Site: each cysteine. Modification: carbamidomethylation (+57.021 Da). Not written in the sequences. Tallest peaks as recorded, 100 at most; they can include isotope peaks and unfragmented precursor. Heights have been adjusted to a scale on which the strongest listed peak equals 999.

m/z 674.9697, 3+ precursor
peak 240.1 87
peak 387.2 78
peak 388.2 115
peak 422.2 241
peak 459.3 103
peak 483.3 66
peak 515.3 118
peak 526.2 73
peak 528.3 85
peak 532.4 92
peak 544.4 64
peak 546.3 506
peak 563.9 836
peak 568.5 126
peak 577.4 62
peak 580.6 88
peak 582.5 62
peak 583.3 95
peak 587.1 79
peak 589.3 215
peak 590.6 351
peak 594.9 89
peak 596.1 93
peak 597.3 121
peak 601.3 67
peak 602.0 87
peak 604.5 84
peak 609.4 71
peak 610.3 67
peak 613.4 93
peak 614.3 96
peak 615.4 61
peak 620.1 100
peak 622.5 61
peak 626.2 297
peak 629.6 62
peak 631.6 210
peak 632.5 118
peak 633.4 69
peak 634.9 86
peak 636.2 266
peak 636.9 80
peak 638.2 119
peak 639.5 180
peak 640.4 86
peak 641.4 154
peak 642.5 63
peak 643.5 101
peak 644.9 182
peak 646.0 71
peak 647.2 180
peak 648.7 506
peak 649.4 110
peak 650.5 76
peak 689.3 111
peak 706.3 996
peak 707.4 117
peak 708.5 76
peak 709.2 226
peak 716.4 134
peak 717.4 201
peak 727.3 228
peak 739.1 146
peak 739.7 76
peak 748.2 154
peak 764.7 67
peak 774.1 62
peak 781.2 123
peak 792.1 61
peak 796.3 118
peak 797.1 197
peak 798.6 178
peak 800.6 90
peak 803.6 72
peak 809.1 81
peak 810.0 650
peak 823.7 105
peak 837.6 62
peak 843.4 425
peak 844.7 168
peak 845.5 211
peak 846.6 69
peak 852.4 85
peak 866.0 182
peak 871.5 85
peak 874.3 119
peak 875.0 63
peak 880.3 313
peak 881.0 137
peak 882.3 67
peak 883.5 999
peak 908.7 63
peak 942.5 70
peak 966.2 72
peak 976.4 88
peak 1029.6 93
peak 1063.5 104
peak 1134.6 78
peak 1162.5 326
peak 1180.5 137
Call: EQFGQDGPISVHCSAGVGR and a sodium ion in place of a proton (+21.982 Da), position not fixed by the fragments [fairly confident]
Measured neutral mass: 2021.887 Da
Peak annotations: 240.1 [b2-H2O]; 387.2 [b3-H2O]; 388.2 [y4 or b3-NH3]; 422.2 [y8²⁺]; 459.3 [y5]; 515.3 [y10²⁺]; 528.3 [y6-H2O]; 532.4 [b10-H2O²⁺]; 546.3 [y6]; 590.6 [b11²⁺]; 648.7 [y13²⁺]; 689.3 [y7-NH3]; 706.3 [y7]; 707.4 [y7 isotope]; 709.2 [b6-H2O]; 717.4 [y14²⁺]; 727.3 [b6]; 810.0 [y16²⁺]; 843.4 [y8]; 883.5 [y17²⁺]; 942.5 [y9]; 1029.6 [y10]; 1063.5 [b10-H2O]; 1162.5 [b11-H2O]; 1180.5 [b11]

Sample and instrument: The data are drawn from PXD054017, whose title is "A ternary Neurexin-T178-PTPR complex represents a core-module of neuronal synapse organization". Organisms in this study: Mus musculus and Rattus norvegicus. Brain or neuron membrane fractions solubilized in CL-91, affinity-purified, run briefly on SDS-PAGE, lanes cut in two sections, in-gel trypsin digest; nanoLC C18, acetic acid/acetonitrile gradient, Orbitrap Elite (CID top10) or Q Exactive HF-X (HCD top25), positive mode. Experimental condition: material: brain membrane fraction; treatment: affinity purification with anti-PTPRS; method: Orbitrap Elite, CID top10. Enzyme: trypsin. Fragmented by CID. MS2 resolution: low (0.5 m/z tolerance).